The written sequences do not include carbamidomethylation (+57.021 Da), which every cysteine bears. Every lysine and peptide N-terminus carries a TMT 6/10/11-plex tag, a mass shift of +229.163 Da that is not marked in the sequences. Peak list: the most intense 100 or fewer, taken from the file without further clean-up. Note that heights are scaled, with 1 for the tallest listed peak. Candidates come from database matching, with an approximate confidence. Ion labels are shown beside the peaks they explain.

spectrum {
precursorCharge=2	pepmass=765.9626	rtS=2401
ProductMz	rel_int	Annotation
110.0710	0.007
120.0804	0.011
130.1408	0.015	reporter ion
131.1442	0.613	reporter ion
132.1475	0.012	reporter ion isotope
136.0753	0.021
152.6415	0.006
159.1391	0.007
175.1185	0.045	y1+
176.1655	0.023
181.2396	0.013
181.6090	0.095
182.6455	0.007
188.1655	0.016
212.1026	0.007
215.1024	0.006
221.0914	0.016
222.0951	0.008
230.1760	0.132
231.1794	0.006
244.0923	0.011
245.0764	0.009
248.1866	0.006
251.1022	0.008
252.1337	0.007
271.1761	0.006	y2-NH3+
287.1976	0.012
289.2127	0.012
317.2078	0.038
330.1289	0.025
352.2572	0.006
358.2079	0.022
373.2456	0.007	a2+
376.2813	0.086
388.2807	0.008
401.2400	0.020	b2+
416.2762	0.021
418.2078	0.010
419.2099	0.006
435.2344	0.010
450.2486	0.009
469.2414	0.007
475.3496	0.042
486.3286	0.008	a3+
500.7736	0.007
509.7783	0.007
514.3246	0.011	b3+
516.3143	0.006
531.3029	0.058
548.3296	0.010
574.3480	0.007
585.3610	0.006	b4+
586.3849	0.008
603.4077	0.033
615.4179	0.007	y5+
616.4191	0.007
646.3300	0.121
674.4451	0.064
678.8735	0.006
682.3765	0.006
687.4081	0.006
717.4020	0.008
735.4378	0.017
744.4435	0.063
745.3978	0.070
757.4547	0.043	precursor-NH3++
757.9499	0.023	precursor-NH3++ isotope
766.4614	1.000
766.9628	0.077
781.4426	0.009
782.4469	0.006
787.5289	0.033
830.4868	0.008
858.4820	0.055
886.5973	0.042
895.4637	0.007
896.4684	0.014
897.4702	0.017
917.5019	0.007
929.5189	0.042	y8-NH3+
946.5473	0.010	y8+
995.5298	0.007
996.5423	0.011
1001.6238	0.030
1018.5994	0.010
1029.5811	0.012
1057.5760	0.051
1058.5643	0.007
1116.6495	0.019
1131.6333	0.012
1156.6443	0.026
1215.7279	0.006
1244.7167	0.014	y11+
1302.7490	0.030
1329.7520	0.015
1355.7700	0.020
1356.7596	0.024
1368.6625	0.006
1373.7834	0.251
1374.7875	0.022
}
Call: GNIATTETLLIR
How sure: toss-up, 50%
Also possible: anything else (toss-up, 50%)

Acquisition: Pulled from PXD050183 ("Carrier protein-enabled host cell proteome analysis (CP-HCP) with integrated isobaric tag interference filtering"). Sample organism: Escherichia coli. DH5-alpha E. coli grown in LB, lysed, trypsin-digested, TMT-labelled and multiplexed with varying carrier proteome and BSA; analysed on Orbitrap Fusion by data-dependent MS2 or SPS-MS3 with real-time search. Digestion: trypsin. Spectra were recorded on Orbitrap Fusion using HCD fragmentation.